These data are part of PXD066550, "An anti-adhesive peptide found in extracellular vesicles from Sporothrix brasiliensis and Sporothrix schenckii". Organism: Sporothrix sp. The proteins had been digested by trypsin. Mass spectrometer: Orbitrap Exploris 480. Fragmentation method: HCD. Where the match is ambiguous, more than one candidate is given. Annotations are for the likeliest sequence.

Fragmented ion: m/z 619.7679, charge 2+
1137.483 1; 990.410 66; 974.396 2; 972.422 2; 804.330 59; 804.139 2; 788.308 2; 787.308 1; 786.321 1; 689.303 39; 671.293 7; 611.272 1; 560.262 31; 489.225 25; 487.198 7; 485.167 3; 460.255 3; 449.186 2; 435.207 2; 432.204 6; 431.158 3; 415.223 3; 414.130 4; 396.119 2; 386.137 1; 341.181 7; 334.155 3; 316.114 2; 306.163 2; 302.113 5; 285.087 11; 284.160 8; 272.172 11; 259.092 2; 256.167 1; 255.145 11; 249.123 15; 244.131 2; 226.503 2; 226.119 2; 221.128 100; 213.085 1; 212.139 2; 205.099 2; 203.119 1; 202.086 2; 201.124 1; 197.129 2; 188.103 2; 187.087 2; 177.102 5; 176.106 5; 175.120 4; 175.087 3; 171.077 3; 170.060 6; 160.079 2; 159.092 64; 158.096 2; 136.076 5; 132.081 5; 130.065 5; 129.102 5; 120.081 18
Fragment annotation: {"a2": 221.128, "y8": 990.410, "W immonium": 159.092, "y7": 804.330, "y6": 689.303, "y5": 560.262, "y4": 489.225, "F immonium": 120.081, "b2": 249.123, "y2": 272.172, "y2-17": 255.145, "y6-18": 671.293, "y8-17^2+": 487.198, "y3": 432.204, "internal-WD": 302.113, "y1": 175.120, "internal-FW": 334.155, "internal-WDE": 431.158, "internal-FW-28": 306.163, "internal-FWD": 449.186, "internal-DEA": 316.114, "b3": 435.207, "y7-17": 787.308, "y7-18": 786.321, "y9": 1137.483}
Proposed peptide: TFWDEAGC[Carbamidomethyl]PR, very strong
Modifications: carbamidomethylation on C8 | Calculated mass: 1237.5186 Da | Bonds covered: 9 of 9 | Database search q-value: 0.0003 | Observed mass: 1237.521 Da | Order not shown by the fragments: none